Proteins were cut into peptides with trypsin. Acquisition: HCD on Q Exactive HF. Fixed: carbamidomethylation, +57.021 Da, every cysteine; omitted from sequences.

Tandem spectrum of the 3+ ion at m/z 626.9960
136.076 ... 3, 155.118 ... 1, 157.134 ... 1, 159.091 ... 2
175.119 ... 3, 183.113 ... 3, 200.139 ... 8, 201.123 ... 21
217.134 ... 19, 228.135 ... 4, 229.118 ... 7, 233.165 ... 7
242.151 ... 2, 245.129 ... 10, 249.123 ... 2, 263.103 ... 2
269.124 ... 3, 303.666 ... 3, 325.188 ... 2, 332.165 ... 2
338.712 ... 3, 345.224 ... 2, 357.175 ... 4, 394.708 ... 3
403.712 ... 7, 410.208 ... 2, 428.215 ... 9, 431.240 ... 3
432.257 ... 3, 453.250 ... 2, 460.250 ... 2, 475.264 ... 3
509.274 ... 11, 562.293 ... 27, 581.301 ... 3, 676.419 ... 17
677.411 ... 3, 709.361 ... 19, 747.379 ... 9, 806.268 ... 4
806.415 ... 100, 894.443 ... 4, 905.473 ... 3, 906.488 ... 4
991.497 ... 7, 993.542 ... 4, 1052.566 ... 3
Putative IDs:
  DLQALNATFVPFSAQTR (confidence 0.99)
PTMs: none | Theoretical neutral mass: 1877.9636 Da | Matched intensity: 71% | Bonds covered: 10 of 16 | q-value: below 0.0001 | Measured neutral mass: 1877.966 Da | Stretches of unproven order: D1-L2, L5-T8, A14-T16
Peak annotations: 175.119 (y1), 200.139 (internal-LN-28), 201.123 (a2), 217.134 (internal-PF-28), 228.135 (internal-LN), 229.118 (b2), 242.151 (internal-LQ), 245.129 (internal-PF), 249.123 (internal-TF), 357.175 (b3), 394.708 (y7-18^2+), 403.712 (y7^2+), 410.208 (b4-18), 428.215 (b4), 453.250 (y8^2+), 475.264 (y4), 562.293 (y5), 709.361 (y6), 806.415 (y7), 905.473 (y8), 1052.566 (y9)